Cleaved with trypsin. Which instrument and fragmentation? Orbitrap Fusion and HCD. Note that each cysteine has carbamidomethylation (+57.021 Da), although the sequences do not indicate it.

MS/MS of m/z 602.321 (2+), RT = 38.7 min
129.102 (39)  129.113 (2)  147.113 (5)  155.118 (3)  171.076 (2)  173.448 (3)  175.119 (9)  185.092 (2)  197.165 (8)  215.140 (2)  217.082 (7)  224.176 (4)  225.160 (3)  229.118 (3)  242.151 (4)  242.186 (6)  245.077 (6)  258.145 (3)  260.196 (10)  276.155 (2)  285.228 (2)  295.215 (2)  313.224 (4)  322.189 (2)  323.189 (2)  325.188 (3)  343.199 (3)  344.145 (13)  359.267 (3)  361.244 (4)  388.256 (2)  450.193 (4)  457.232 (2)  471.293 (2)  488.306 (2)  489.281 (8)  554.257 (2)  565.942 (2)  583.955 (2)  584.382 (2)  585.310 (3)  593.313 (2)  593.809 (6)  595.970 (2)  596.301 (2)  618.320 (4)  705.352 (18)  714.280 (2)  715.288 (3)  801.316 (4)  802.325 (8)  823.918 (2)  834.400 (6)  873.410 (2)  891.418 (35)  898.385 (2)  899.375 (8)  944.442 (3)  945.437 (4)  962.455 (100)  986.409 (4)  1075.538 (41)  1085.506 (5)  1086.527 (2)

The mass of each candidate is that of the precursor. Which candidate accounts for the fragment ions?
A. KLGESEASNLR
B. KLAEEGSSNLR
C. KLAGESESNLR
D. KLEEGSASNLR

C.

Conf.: confident
Fragment ions:
- Imm-R, 129.113
- y1, 175.119
- ES internal, 217.082
- b2-H2O, 224.176
- b2-NH3, 225.160
- LAG internal, 242.151
- b2, 242.186
- a3, 285.228
- b3-H2O, 295.215
- b3, 313.224
- y4, 489.281
- precursor-H2O++, 593.313
- precursor-NH3++, 593.809
- y5, 618.320
- y6, 705.352
- y7, 834.400
- y8-H2O, 873.410
- y8, 891.418
- y9-H2O, 944.442
- y9-NH3, 945.437
- y9, 962.455
- y10, 1075.538